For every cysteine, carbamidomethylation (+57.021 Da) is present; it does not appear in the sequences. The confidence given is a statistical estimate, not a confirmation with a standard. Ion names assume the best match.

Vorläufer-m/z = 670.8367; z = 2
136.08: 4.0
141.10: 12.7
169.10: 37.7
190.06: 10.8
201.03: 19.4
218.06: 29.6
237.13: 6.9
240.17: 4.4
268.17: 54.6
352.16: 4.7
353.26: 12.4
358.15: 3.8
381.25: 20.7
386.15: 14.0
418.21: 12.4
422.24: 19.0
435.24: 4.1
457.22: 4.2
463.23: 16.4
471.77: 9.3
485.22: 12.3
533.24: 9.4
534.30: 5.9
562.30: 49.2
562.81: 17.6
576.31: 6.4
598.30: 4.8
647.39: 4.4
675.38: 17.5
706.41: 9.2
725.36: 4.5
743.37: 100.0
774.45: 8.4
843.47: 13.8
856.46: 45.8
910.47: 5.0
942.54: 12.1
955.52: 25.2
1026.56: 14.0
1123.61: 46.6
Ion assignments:
* 418.21 = y3
* 533.24 = y4
* 743.37 = y6
* 856.46 = y7
* 955.52 = y8
* 1026.56 = y9
* 1123.61 = y10
* 218.06 = b2
* 386.15 = b4
* 485.22 = b5
* 598.30 = b6
* 725.36 = y6-H2O
* 190.06 = a2
* 358.15 = a4
* 457.22 = a5
* 141.10 = int. PA-CO
* 169.10 = int. PA
* 237.13 = int. HV
* 268.17 = int. PAV
* 352.16 = int. DHV
* 381.25 = int. PAVL
* 463.23 = int. PIDH
* 136.08 = imm. Y
First choice: GCPAVLPIDHVY [almost certain]
Modifications: only the fixed ones; Elemental formula: C61H93N15O17S; Monoisotopic mass: 1339.6595 Da; Share of listed intensity explained: 69%; Protein match: Periostin (POSTN, Q15063); Residues: 91-102; Taxon: Homo sapiens; Observed mass: 1339.659 Da; Termini: one end was not made by the enzyme; Order not fixed by the main ion series: G1-C2, P7-I8, H10-Y12

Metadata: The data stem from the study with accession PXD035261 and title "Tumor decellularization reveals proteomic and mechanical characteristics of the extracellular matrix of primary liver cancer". The sample analysed here came from Homo sapiens. The study characterizes the extracellular matrix of primary liver cancers (hepatocellular carcinoma and cholangiocarcinoma) by decellularizing tumor and adjacent liver tissue and profiling the matrix proteome, alongside mechanical testing. Tumor and adjacent non-tumor matrix scaffolds from patients were analyzed by label-free proteomics, some with repeat injections. Proteins were proteolysed with trypsin. Peptides were fragmented with HCD and the spectra were recorded on Orbitrap Fusion Lumos.